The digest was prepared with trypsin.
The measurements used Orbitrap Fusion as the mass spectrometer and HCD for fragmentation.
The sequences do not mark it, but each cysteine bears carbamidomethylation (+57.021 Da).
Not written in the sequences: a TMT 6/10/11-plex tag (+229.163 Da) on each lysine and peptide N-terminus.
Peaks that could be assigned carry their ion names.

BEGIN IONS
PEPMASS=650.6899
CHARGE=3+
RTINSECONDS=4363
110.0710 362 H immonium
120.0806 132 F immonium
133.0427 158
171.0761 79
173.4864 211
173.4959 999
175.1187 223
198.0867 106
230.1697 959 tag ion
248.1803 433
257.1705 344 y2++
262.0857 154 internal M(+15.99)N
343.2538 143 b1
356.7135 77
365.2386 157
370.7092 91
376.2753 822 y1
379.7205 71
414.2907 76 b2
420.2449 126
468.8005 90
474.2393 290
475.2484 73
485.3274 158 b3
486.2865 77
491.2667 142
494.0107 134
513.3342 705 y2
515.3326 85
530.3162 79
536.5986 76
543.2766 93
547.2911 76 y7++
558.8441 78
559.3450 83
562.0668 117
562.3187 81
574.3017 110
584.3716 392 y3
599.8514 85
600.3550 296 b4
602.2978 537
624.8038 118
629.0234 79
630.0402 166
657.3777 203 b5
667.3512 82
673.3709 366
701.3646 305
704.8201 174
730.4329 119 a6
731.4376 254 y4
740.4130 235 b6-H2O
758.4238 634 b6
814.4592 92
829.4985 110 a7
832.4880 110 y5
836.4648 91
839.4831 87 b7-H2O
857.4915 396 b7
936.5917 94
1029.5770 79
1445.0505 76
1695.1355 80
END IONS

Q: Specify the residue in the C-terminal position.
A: That is lysine (K).

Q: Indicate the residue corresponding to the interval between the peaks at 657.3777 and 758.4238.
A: Peak-to-peak difference 101.0461; matches threonine (T), residue mass 101.0477.

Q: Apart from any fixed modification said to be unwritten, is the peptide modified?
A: Yes - oxidation on M8.

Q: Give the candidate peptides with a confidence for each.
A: LAADGTVM(+15.99)NTFAHK [secure]

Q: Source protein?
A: Heat shock protein beta-7 (HSPB7, A0A8W4FRH2), residues 116 to 129; number of other genes with the same peptide: 1.

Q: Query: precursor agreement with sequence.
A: The error is +1.7 ppm, given a calculated m/z of 650.6888.

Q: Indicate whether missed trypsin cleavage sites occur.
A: Missed cleavages: none.

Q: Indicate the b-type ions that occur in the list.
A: b1, b2, b3, b4, b5, b6 and b7.